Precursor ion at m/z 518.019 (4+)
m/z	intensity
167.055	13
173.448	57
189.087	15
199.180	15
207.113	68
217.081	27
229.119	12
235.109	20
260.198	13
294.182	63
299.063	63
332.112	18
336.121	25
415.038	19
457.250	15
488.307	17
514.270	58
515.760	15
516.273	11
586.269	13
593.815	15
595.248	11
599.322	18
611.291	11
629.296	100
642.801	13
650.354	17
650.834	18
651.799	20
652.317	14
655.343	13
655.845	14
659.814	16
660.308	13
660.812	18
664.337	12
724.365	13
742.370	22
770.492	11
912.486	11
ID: TDDEKKNNLVGLLDGYFK 90%
Mods: none | Matched intensity: 46% | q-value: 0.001 | Source protein: Formate acetyltransferase (pflB, D5RDZ7) | Species: Fusobacterium nucleatum | Observed mass: 2068.047 Da
Peak labels: 189.087 a2, 217.081 b2, 229.119 int(LD), 294.182 y2, 332.112 b3, 336.121 int(DGY), 457.250 y3, 514.270 y4, 611.291 y5-H2O, 629.296 y5, 655.343 b12-H2O^2, 655.845 b12-NH3^2, 664.337 b12^2, 724.365 y6-H2O, 742.370 y6, 912.486 y8

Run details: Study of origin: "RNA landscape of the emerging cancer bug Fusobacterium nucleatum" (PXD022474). Material from Fusobacterium nucleatum subsp. nucleatum ATCC 23726 was analysed. Sample conditions: strain: ATCC 23726. enzyme=trypsin. Spectra from Orbitrap Fusion, fragmentation method HCD.